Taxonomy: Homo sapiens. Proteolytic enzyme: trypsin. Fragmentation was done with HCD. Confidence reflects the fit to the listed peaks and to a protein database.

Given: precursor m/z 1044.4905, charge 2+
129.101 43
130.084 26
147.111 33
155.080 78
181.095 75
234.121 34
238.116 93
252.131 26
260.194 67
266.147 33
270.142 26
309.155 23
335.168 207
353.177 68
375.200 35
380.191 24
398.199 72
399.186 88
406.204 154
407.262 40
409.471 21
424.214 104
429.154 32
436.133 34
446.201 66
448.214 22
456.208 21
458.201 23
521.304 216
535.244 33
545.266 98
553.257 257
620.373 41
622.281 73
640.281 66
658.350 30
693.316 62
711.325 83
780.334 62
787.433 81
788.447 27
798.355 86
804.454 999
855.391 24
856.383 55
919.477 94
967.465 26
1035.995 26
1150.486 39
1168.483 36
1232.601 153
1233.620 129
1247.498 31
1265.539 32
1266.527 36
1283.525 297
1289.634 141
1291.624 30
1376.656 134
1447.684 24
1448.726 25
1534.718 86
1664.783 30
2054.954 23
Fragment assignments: {"147.111": "y1 +K", "260.194": "y2 +L", "407.262": "y3 +F", "521.304": "y4 +N", "620.373": "y5 +V", "804.454": "y7 +PS", "919.477": "y8 +D", "1232.601": "y11 +PSE", "1289.634": "y12 +G", "1376.656": "y13 +S", "1447.684": "y14 +A", "1534.718": "y15 +S", "155.080": "b2 +PG", "252.131": "b3 +P", "353.177": "b4 +T", "424.214": "b5 +A", "553.257": "b6 +E", "640.281": "b7 +S", "711.325": "b8 +A", "798.355": "b9 +S", "1283.525": "b14", "129.101": "y1-H2O", "130.084": "y1-NH3", "787.433": "y7-NH3", "234.121": "b3-H2O", "335.168": "b4-H2O", "406.204": "b5-H2O", "535.244": "b6-H2O", "622.281": "b7-H2O", "693.316": "b8-H2O", "1150.486": "b13-H2O", "270.142": "int PTA", "375.200": "int NFL", "398.199": "int PSVN", "399.186": "int PTAE", "429.154": "int PSED", "448.214": "int SVNF", "545.266": "int PSVNF", "658.350": "int PSVNFL"}
Peptide: PGPTAESASGPSEDPSVNFLK via the M+1 peak, probability 90%
Intensity explained: 81% | Species: Homo sapiens | Neutral mass: 2086.966 Da (M+1 peak)